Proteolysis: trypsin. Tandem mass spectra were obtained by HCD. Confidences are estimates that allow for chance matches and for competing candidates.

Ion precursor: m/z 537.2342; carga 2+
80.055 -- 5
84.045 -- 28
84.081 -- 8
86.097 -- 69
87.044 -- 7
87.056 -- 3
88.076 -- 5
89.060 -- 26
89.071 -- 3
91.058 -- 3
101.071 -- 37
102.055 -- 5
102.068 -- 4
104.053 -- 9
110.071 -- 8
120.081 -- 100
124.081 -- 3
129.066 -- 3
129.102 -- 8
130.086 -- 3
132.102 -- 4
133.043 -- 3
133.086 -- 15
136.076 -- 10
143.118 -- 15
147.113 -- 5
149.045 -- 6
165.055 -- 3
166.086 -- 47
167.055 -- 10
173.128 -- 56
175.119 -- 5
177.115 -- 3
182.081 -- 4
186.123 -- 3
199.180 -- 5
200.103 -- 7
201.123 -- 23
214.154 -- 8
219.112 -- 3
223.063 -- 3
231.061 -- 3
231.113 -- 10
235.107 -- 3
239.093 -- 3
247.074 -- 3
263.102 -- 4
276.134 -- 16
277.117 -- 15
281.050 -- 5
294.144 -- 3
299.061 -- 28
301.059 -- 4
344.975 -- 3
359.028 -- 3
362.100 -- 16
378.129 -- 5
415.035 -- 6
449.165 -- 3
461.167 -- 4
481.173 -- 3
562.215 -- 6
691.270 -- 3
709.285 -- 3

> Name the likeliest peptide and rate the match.
- TVMDDFAQF: firm

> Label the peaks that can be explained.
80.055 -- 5 [?]
84.045 -- 28 [imm Q-NH3]
84.081 -- 8 [?]
86.097 -- 69 [?]
87.044 -- 7 [?]
87.056 -- 3 [?]
88.076 -- 5 [?]
89.060 -- 26 [?]
89.071 -- 3 [?]
91.058 -- 3 [?]
101.071 -- 37 [imm Q]
102.055 -- 5 [?]
102.068 -- 4 [?]
104.053 -- 9 [imm M]
110.071 -- 8 [?]
120.081 -- 100 [imm F]
124.081 -- 3 [?]
129.066 -- 3 [?]
129.102 -- 8 [?]
130.086 -- 3 [?]
132.102 -- 4 [?]
133.043 -- 3 [?]
133.086 -- 15 [?]
136.076 -- 10 [?]
143.118 -- 15 [?]
147.113 -- 5 [?]
149.045 -- 6 [?]
165.055 -- 3 [?]
166.086 -- 47 [y1]
167.055 -- 10 [?]
173.128 -- 56 [a2]
175.119 -- 5 [?]
177.115 -- 3 [?]
182.081 -- 4 [?]
186.123 -- 3 [?]
199.180 -- 5 [?]
200.103 -- 7 [?]
201.123 -- 23 [b2]
214.154 -- 8 [?]
219.112 -- 3 [?]
223.063 -- 3 [?]
231.061 -- 3 [?]
231.113 -- 10 [?]
235.107 -- 3 [?]
239.093 -- 3 [?]
247.074 -- 3 [?]
263.102 -- 4 [?]
276.134 -- 16 [y2-H2O]
277.117 -- 15 [y2-NH3]
281.050 -- 5 [?]
294.144 -- 3 [y2]
299.061 -- 28 [?]
301.059 -- 4 [?]
344.975 -- 3 [?]
359.028 -- 3 [?]
362.100 -- 16 [internal MDD]
378.129 -- 5 [internal DDF]
415.035 -- 6 [?]
449.165 -- 3 [internal DDFA]
461.167 -- 4 [internal VMDD]
481.173 -- 3 [?]
562.215 -- 6 [b5]
691.270 -- 3 [b6-H2O]
709.285 -- 3 [b6]

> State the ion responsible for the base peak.
The peak at m/z 120.081 is assigned to imm F, which represents the immonium ion of phenylalanine.

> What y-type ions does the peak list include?
y1 and y2.

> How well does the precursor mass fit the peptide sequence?
Referenced to the computed m/z of 537.2341, the error is +0.3 ppm.

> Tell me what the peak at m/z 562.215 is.
m/z 562.215 is identified as b5, representing the first 5 residues (TVMDD), charge 1+.